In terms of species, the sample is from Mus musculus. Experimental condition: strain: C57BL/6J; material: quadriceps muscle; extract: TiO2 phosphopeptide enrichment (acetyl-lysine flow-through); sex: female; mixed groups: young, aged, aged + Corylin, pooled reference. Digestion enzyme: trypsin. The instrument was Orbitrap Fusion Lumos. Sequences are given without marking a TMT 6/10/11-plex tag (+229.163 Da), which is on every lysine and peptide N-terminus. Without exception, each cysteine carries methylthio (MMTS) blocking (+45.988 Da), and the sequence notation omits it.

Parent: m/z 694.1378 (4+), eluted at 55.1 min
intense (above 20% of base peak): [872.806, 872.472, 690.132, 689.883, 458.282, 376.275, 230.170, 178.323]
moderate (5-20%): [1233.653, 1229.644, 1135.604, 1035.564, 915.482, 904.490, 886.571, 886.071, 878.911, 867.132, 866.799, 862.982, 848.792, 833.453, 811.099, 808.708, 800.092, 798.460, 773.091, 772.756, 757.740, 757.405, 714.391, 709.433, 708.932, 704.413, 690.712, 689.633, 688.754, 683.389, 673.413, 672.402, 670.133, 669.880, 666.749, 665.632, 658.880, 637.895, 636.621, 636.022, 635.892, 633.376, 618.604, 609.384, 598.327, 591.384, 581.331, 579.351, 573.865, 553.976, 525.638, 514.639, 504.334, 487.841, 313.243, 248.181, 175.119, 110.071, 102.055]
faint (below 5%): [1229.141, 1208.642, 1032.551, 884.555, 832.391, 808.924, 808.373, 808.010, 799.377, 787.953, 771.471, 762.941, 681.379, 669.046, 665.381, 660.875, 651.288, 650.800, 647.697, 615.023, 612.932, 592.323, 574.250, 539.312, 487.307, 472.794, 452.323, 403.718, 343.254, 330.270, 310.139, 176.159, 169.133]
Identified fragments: 376.28 -> y1 +K, 504.33 -> y2 +Q, 633.38 -> y3 +E, 704.41 -> y4 +A, 833.45 -> y5 +E, 904.49 -> y6 +A, 1032.55 -> y7 +Q, 808.92 -> y12²⁺, 915.48 -> y14²⁺ +NV, 772.76 -> y16³⁺ +KE, 811.10 -> y17³⁺ +D, 343.25 -> b1 +L, 458.28 -> b2 +D, 472.79 -> b4²⁺ +KE, 579.35 -> b6²⁺ +NV, 635.89 -> b7²⁺ +L, 514.64 -> b9³⁺ +DR, 581.33 -> b11³⁺ +AE, 647.70 -> b13³⁺ +QA, 1035.56 -> b14²⁺ +E, 690.71 -> b14³⁺, 714.39 -> b15³⁺ +A, 1135.60 -> b16²⁺ +E, 757.41 -> b16³⁺, 800.09 -> b17³⁺ +Q, 487.31 -> y2-NH3, 762.94 -> b9-NH3²⁺, 798.46 -> b10-NH3²⁺, 862.98 -> b11-NH3²⁺, 689.63 -> parent-H2O⁴⁺, 689.88 -> parent-NH3⁴⁺, 102.06 -> imm(E), 230.17 -> tag ion, 690.13 -> parent-NH3⁴⁺ M+1, 757.74 -> b16³⁺ M+1, 773.09 -> y16³⁺ M+1
Best hit: LDKENVLDRAEQAEAEQK
Probability: 99%
Also possible: n/a
Elemental formula: C110[13C]12H204N29[15N]3O40 | Error: -0.2 ppm | Intensity explained: 39% | Bond coverage: 13 of 17 | Source protein: Tropomyosin alpha-3 chain (Tpm3, P21107) | Protein positions: 14-31 | Taxon: Mus musculus